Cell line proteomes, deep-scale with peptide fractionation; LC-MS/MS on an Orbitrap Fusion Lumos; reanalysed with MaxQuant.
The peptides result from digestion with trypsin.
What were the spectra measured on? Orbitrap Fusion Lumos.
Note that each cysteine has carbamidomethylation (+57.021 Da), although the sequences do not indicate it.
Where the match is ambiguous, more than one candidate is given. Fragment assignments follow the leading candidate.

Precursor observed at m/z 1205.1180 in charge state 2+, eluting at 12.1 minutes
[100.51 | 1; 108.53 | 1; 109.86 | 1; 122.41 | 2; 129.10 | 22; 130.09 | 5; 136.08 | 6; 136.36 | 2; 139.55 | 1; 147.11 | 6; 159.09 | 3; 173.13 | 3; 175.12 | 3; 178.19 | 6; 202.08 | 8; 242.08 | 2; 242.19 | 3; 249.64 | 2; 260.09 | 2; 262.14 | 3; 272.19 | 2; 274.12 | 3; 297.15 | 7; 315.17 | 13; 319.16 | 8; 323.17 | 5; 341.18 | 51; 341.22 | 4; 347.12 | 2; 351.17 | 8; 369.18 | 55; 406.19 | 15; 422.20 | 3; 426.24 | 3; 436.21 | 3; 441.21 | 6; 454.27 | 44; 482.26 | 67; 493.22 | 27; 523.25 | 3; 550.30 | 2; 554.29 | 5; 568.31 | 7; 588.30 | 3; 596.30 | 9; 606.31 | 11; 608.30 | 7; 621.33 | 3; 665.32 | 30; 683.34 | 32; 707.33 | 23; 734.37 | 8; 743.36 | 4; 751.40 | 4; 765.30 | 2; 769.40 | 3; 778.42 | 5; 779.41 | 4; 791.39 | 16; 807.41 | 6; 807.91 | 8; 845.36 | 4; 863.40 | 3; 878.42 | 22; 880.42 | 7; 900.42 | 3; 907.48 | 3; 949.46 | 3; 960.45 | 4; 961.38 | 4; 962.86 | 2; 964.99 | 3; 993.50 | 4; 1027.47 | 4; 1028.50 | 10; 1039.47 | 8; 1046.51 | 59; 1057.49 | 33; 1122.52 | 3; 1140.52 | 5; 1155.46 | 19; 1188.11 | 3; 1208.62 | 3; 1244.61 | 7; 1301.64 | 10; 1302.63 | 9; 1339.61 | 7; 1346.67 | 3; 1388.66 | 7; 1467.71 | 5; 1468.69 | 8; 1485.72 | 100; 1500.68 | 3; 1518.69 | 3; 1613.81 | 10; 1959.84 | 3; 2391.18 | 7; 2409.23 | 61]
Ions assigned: 129.10 -> y1-H2O | 130.09 -> y1-NH3 | 147.11 -> y1 | 202.08 -> NS internal | 242.08 -> SGD-H2O internal | 242.19 -> LK internal | 260.09 -> SGD internal | 262.14 -> y2 | 297.15 -> INS-H2O internal | 315.17 -> INS internal | 319.16 -> y3 | 341.18 -> a4 | 347.12 -> SSGD internal | 351.17 -> b4-H2O | 369.18 -> b4 | 406.19 -> y4 | 441.21 -> PASGQ internal | 454.27 -> a5 | 482.26 -> b5 | 493.22 -> y5 | 554.29 -> PASGQL internal | 568.31 -> a6 | 588.30 -> y6-H2O | 596.30 -> b6 | 606.31 -> y6 | 665.32 -> b7-H2O | 683.34 -> b7 | 734.37 -> y7 | 743.36 -> y16 2+ | 791.39 -> y8 | 807.41 -> y17 2+ | 807.91 -> y17 2+ M+1 | 878.42 -> y9 | 949.46 -> y10 | 1028.50 -> y11-H2O | 1046.51 -> y11 | 1244.61 -> y13 | 1301.64 -> y14 | 1388.66 -> y15 | 1467.71 -> y16-H2O | 1468.69 -> y16-NH3 | 1485.72 -> y16 | 1613.81 -> y17 | 2409.23 -> prec
Potential peptides:
1) [-17.0265]-QGSLINSLKPSGPTPASGQLSSGDK | 0.99
Modifications: cyclisation to pyroglutamate on the N-terminus
Calculated mass: 2408.2183 Da
Explained intensity: 75%
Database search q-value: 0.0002
Precursor neutral mass: 2408.221 Da